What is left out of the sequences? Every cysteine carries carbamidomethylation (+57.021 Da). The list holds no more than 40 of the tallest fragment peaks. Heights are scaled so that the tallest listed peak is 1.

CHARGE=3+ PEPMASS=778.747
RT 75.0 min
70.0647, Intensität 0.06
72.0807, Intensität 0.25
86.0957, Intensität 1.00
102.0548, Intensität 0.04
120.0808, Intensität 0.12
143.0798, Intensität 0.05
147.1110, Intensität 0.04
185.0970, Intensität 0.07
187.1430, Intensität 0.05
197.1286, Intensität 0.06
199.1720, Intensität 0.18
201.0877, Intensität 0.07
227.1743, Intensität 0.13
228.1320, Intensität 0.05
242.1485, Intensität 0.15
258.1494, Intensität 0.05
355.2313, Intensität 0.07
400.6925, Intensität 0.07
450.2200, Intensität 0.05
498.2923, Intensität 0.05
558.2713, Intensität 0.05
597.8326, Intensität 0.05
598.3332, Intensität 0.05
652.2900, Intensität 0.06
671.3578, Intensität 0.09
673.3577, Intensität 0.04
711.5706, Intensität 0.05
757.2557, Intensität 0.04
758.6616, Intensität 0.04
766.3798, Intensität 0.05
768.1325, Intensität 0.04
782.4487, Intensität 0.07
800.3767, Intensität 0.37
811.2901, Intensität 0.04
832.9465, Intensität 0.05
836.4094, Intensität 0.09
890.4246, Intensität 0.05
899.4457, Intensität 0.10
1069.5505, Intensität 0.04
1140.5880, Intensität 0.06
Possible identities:
1) ILDDTLPLLAEAGIVPTENPDK | 90%
Theoretical neutral mass: 2333.2366 Da
Protein match: ATP phosphoribosyltransferase (hisG, A0A7L9GGK3)
Organism: Pseudomonas taiwanensis
Order taken from the database: D3-T5, P7-E11, G13-I14, P16-D21
Interpreted peaks: 70.0647 P immonium, 72.0807 V immonium, 86.0957 L/I immonium, 102.0548 E immonium, 147.1110 y(1), 197.1286 int(VP), 201.0877 int(AE), 227.1743 b(2), 242.1485 int(AGI), 400.6925 y(7)++, 450.2200 y(8)++, 558.2713 b(5), 671.3578 b(6), 800.3767 y(7), 899.4457 y(8), 1069.5505 y(10), 1140.5880 y(11)

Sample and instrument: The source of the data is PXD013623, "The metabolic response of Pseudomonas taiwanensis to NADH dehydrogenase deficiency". The sample comes from Pseudomonas taiwanensis. The study tests whether the three respiratory-chain NADH dehydrogenases of the obligate aerobe Pseudomonas taiwanensis are essential, and how knocking out their genes affects physiology and metabolism. Proteomes of wild type and knockout strains were sampled at early, mid and late exponential growth. Conditions of this sample: strain: VLB120; material: cells. Digestion: trypsin. Acquisition instrument: 6550 iFunnel Q-TOF LC/MS.